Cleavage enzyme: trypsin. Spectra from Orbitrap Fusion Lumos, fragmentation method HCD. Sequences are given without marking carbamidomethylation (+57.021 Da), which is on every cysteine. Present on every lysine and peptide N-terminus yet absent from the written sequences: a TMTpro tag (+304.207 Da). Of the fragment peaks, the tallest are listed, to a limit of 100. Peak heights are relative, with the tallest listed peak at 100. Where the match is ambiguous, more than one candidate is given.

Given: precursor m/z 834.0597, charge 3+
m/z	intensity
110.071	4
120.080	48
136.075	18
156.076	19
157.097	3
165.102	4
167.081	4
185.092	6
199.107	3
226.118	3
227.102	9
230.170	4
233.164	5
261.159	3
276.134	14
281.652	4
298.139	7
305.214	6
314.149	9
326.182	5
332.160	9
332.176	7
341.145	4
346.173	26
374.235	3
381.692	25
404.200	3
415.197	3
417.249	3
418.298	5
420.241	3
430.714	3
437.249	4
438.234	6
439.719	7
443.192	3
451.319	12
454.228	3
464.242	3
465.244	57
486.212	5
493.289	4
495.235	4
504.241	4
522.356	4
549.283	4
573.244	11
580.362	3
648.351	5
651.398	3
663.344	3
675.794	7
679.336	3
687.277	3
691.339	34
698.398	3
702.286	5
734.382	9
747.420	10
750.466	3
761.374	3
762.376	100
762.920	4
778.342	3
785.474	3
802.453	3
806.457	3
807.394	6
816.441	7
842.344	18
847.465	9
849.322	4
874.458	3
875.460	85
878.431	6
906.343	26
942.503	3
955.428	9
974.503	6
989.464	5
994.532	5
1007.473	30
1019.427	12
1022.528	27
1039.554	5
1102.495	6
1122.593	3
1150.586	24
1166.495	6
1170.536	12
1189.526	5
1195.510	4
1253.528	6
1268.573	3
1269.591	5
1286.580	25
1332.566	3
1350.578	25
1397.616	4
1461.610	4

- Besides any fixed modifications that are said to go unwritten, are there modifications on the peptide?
  Yes, the peptide bears oxidation on M13.

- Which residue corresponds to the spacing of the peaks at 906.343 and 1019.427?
  The spacing of 113.084 matches leucine or isoleucine (L/I), whose residue mass is 113.084.

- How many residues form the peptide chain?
  Number of residues: 19.

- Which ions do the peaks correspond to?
  y1: 156.076
y3: 326.182
y4: 486.212
y5: 573.244
y6: 702.286
y7: 849.322
y8: 906.343
y9: 1019.427
y10: 1166.495
y11: 1253.528
y12: 1350.578
y12 2+: 675.794
b1: 465.244
b3: 691.339
b4: 762.376
b5: 875.460
b6: 1022.528
b7: 1150.586
y8-CH4SO: 842.344
y9-CH4SO: 955.428
y10-CH4SO: 1102.495
y11-CH4SO: 1189.526
y12-CH4SO: 1286.580
y12-H2O: 1332.566
y13-NH3: 1461.610
a1: 437.249
a3: 663.344
a4: 734.382
a5: 847.465
a6: 994.532
a7: 1122.593
int. PS-CO: 157.097
int. PS-H2O: 167.081
int. PS: 185.092
int. PE-CO: 199.107
int. QP: 226.118
int. PE: 227.102
int. LF-CO: 233.164
int. LF: 261.159
int. FQ: 276.134
int. PEA: 298.139
int. PSF-H2O: 314.149
int. PSF: 332.160
H immonium: 110.071
F immonium: 120.080
tag ion: 305.214

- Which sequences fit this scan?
  CPEALFQPSFLGM(+15.99)ESCGIH
Assignment confidence: 99%
Other candidates: none

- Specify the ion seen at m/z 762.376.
  m/z 762.376 is identified as b4, representing the first 4 residues (CPEA), charge 1+.

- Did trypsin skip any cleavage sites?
  The peptide contains none.